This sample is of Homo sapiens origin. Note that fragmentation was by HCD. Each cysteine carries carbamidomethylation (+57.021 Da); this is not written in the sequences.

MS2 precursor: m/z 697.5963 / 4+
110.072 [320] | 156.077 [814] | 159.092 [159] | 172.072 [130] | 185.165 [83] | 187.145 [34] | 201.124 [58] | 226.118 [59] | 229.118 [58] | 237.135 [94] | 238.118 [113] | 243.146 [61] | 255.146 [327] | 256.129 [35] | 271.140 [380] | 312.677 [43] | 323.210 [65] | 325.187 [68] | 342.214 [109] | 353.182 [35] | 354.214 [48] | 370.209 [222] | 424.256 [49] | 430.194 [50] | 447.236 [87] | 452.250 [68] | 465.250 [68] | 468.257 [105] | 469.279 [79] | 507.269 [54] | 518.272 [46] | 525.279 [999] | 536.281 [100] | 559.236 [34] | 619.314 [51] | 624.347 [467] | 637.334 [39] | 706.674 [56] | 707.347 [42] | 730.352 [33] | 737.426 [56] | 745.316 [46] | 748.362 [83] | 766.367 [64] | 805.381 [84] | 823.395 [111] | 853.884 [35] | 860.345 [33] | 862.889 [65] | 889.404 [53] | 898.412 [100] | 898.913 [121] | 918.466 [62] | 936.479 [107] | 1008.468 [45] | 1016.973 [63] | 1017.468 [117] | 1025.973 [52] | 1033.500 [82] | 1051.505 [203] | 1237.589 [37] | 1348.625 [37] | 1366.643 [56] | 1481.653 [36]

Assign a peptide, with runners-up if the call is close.
EVVHATEGLDWEDKDAPGTLVGNVVH (99%)

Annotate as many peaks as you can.
y5 525.279, y1 156.077, y6 624.347, VGN internal 271.140, y2 255.146, imm. H 110.072, VGNV internal 370.209, b10 1051.505, imm. W 159.092, GN internal 172.072, b16++ isotope 898.913, b19-NH3++ 1017.468, PGT-H2O internal 238.118, b8 823.395, b9 936.479, y4 468.257, b16++ 898.412, b5 536.281, y2-H2O 237.135, b4-H2O 447.236, b14++ 805.381, b7-H2O 748.362, b10-H2O 1033.500, b4 465.250, b15++ 862.889, b7 766.367, b19-H2O++ 1016.973, b9-H2O 918.466, y4-NH3++ 226.118, b2 229.118, a2 201.124, y7 737.426, b16-H2O++ 889.404, b19++ 1025.973, b6-H2O 619.314, DKDA internal 430.194, y3 354.214, b5-H2O 518.272, y6++ 312.677, b6 637.334, b12-H2O 1348.625, b11 1237.589, b13 1481.653, PGT internal 256.129, b15-H2O++ 853.884

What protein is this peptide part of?
Neurexophilin-2 (NXPH2, O95156), residues 24 to 49.

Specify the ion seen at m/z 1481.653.
Ion b13 is the peak at m/z 1481.653: the first 13 residues (EVVHATEGLDWED), charge 1+.

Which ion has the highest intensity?
The peak at m/z 525.279 is assigned to y5, which represents the last 5 residues (GNVVH), charge 1+.

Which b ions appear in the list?
b2, b4, b5, b6, b7, b8, b9, b10, b11, b13, b14, b15, b16 and b19.